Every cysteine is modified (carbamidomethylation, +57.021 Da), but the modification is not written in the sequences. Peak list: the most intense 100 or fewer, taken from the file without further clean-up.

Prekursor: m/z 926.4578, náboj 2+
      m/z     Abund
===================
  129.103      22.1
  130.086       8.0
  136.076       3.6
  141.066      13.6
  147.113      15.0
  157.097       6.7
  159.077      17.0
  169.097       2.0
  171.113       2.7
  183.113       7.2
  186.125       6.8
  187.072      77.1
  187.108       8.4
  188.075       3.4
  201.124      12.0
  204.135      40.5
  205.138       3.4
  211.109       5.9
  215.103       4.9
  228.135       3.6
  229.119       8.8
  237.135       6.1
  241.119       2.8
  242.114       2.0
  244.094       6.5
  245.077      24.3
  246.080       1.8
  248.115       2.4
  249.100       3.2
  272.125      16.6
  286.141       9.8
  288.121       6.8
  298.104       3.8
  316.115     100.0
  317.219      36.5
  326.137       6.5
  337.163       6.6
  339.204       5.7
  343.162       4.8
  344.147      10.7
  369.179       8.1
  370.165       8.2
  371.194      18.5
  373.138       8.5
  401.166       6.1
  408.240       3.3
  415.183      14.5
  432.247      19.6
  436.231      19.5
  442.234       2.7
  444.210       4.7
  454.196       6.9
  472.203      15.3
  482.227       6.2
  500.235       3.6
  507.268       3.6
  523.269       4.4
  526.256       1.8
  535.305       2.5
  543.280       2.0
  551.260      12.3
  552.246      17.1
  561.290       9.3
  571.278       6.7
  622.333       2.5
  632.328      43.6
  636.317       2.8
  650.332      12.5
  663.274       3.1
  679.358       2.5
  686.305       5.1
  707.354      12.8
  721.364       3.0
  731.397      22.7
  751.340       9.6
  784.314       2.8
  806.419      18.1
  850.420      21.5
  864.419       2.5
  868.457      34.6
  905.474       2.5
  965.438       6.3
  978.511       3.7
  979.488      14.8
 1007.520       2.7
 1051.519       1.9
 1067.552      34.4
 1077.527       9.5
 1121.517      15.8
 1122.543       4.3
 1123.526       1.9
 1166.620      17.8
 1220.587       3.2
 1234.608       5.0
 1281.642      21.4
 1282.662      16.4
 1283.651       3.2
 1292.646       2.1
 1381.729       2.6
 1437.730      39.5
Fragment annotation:
147.113 → y1 +K
204.135 → y2 +G
317.219 → y3 +L
432.247 → y4 +D
561.290 → y5 +E
632.328 → y6 +A
731.397 → y7 +V
868.457 → y8 +H
1067.552 → y10 +AQ
1166.620 → y11 +V
1281.642 → y12 +D
1437.730 → y14 +GV
187.072 → b2 +AD
316.115 → b3 +E
415.183 → b4 +V
472.203 → b5 +G
571.278 → b6 +V
686.305 → b7 +D
1121.517 → b11
1220.587 → b12 +V
129.103 → y1-H2O
130.086 → y1-NH3
186.125 → y2-H2O
187.108 → y2-NH3
543.280 → y5-H2O
978.511 → y9-H2O
979.488 → y9-NH3
298.104 → b3-H2O
454.196 → b5-H2O
159.077 → a2
288.121 → a3
444.210 → a5
157.097 → int VG
171.113 → int VA
201.124 → int EV-CO
211.109 → int EV-H2O
215.103 → int VD
229.119 → int EV
237.135 → int HV
245.077 → int DE
272.125 → int GVD
286.141 → int EVG
326.137 → int DEV-H2O
337.163 → int AQH
344.147 → int DEV
371.194 → int VGVD
401.166 → int DEVG
436.231 → int VAQH
188.075 → b2 isotope
205.138 → y2 isotope
246.080 → int DE isotope
Sequence: ADEVGVDVAQHVAEDLGK, high
Calculated monoisotopic mass: 1850.9010 Da | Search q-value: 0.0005 | Cleavage: one end was not made by the enzyme

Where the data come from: This one is from Mus musculus. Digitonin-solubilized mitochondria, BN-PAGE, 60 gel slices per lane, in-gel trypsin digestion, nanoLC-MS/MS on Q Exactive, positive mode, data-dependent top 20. Experimental condition: material: heart mitochondria; extract: digitonin, BN-PAGE gel slices. The proteins underwent trypsin digestion. The mass spectrometer used for acquisition was Q Exactive. The software merged each recognised isotope cluster into one peak at charge 1.